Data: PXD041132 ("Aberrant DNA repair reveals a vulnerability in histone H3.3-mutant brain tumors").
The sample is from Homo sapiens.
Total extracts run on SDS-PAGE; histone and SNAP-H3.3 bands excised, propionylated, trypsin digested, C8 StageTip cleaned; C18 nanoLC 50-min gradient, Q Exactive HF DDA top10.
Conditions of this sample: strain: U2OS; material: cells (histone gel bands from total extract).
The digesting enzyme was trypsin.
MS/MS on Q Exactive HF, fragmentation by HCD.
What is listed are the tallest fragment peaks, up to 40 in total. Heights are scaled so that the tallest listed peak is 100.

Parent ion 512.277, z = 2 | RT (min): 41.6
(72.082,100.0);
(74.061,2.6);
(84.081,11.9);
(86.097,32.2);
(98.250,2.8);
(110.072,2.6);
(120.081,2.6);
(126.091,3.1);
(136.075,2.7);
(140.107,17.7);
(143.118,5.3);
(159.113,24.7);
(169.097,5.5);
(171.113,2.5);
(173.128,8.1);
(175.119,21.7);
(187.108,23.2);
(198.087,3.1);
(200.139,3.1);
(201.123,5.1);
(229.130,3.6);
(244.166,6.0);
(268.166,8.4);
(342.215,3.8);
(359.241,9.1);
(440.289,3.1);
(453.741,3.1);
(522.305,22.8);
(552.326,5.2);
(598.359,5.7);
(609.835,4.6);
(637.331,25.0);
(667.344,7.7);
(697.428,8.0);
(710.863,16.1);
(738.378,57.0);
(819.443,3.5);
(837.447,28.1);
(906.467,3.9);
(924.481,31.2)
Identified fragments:
y1+ 175.12
y2+ 359.24
y3+ 522.31
y4+ 637.33
y5+ 738.38
y6+ 837.45
y7+ 924.48
b2+ 187.11
y2-NH3+ 342.22
y6-H2O+ 819.44
y7-H2O+ 906.47
y7-H2O++ 453.74
b2-H2O+ 169.10
b3-H2O+ 268.17
a2+ 159.11
int VT-CO 173.13
int VT 201.12
imm(V) 72.08
imm(T) 74.06
imm(Y) 136.08
Peptide: VSVTDYK(prop)R
ID confidence: 90%
Calculated monoisotopic mass: 1022.5397 Da | Matched intensity: 73% | Bond coverage: 7 of 7 | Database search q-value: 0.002 | Source protein: Adenylyltransferase and sulfurtransferase MOCS3 (MOCS3, O95396) | Position in protein: 336-343 | Taxon: Homo sapiens | Precursor neutral mass: 1022.539 Da | Residues the ladder does not order: none